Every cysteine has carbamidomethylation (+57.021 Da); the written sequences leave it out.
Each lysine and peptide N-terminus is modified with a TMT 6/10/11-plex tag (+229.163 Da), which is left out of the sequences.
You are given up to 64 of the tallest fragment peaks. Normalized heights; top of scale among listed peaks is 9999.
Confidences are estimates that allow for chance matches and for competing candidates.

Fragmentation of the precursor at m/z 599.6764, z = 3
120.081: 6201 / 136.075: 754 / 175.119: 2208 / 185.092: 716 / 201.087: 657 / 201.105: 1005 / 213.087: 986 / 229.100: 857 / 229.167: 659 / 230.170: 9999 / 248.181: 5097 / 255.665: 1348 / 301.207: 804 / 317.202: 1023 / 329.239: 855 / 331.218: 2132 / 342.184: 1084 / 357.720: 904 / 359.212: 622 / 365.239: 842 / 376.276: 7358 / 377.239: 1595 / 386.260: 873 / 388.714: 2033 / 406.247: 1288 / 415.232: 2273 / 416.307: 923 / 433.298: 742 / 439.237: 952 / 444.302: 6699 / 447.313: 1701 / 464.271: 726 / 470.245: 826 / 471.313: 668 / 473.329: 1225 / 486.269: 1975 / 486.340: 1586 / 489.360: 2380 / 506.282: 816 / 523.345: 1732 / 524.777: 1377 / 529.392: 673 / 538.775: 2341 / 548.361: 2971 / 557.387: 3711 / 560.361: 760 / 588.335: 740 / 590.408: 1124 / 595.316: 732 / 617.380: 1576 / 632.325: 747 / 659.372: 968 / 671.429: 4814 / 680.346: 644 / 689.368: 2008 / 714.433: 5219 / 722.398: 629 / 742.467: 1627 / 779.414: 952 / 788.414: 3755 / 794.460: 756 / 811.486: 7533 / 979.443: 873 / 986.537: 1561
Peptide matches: {"TLINAEDPPMIVVR": "almost certain"}
Mods: only the fixed ones; Calculated monoisotopic mass: 1796.0069 Da; Bonds covered: 10 of 13; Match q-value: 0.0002; Protein match: IQ motif containing GTPase activating protein 1 (Iqgap1, A0A8I6AJK7); Observed mass: 1796.007 Da; Order taken from the database: E6-D7, I11-V13
Peaks accounted for:
120.081: 6201 [unknown] / 136.075: 754 [unknown] / 175.119: 2208 [y1] / 185.092: 716 [unknown] / 201.087: 657 [unknown] / 201.105: 1005 [unknown] / 213.087: 986 [unknown] / 229.100: 857 [unknown] / 229.167: 659 [unknown] / 230.170: 9999 [tag ion] / 248.181: 5097 [unknown] / 255.665: 1348 [unknown] / 301.207: 804 [unknown] / 317.202: 1023 [unknown] / 329.239: 855 [unknown] / 331.218: 2132 [b1] / 342.184: 1084 [int(PMI)] / 357.720: 904 [y6++] / 359.212: 622 [unknown] / 365.239: 842 [unknown] / 376.276: 7358 [unknown] / 377.239: 1595 [unknown] / 386.260: 873 [unknown] / 388.714: 2033 [unknown] / 406.247: 1288 [y7++] / 415.232: 2273 [unknown] / 416.307: 923 [a2] / 433.298: 742 [unknown] / 439.237: 952 [int(PPMI)] / 444.302: 6699 [b2] / 447.313: 1701 [unknown] / 464.271: 726 [unknown] / 470.245: 826 [unknown] / 471.313: 668 [unknown] / 473.329: 1225 [unknown] / 486.269: 1975 [unknown] / 486.340: 1586 [y4] / 489.360: 2380 [unknown] / 506.282: 816 [unknown] / 523.345: 1732 [unknown] / 524.777: 1377 [unknown] / 529.392: 673 [a3] / 538.775: 2341 [unknown] / 548.361: 2971 [unknown] / 557.387: 3711 [b3] / 560.361: 760 [unknown] / 588.335: 740 [unknown] / 590.408: 1124 [unknown] / 595.316: 732 [unknown] / 617.380: 1576 [y5] / 632.325: 747 [unknown] / 659.372: 968 [unknown] / 671.429: 4814 [b4] / 680.346: 644 [unknown] / 689.368: 2008 [unknown] / 714.433: 5219 [y6] / 722.398: 629 [unknown] / 742.467: 1627 [b5] / 779.414: 952 [unknown] / 788.414: 3755 [unknown] / 794.460: 756 [y7-NH3] / 811.486: 7533 [y7] / 979.443: 873 [unknown] / 986.537: 1561 [b7]

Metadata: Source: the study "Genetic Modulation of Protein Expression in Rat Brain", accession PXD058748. Biological source: Rattus norvegicus. Recorded for this sample: material: whole brain. Protease for the digest: trypsin. Peptides were fragmented with HCD and the spectra were recorded on Orbitrap Fusion.